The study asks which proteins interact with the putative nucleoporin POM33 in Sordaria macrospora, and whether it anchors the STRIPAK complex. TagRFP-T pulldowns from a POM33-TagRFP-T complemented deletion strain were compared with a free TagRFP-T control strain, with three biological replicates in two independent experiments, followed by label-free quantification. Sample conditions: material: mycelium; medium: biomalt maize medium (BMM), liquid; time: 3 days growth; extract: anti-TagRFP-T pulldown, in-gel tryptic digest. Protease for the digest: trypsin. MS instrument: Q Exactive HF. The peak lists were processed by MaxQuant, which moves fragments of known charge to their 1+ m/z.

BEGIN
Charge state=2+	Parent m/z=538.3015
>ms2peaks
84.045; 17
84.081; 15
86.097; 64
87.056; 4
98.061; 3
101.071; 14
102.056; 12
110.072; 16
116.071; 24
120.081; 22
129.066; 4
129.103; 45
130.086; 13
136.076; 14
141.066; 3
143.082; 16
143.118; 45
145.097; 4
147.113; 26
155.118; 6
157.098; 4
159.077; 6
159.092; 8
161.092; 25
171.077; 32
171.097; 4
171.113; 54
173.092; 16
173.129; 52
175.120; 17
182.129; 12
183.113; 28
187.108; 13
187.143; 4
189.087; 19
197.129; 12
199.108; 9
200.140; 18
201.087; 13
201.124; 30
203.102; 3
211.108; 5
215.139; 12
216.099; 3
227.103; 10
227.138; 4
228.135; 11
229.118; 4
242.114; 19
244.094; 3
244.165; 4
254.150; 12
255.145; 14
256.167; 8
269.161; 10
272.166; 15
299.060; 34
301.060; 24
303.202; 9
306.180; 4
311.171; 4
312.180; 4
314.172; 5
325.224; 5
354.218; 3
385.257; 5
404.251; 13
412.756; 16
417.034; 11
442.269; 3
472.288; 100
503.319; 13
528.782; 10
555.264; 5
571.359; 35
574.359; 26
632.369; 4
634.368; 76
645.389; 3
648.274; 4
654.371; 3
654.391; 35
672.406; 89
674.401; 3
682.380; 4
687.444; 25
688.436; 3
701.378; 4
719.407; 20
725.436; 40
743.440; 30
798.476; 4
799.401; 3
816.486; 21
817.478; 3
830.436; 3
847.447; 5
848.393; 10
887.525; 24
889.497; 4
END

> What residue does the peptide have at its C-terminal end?
Lysine [K].

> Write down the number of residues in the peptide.
Residue count: 11.

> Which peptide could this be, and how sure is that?
STAELAVTGVK
Posterior probability: 99%

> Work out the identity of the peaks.
147.113: y1
303.202: y3
404.251: y4
503.319: y5
574.359: y6
687.444: y7
816.486: y8
887.525: y9
189.087: b2
830.436: b9
129.103: y1-H2O
130.086: y1-NH3
798.476: y8-H2O
171.077: b2-H2O
242.114: b3-H2O
161.092: a2
314.172: int. AEL
84.045: immonium E-H2O
84.081: immonium K-NH3
86.097: immonium L/I
102.056: immonium E

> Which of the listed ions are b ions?
b2 and b9.

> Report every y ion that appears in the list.
y1, y3, y4, y5, y6, y7, y8 and y9.

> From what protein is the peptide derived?
Coatomer subunit alpha (SMACR_03535, A0A8S8ZZB5), residues 494 to 504.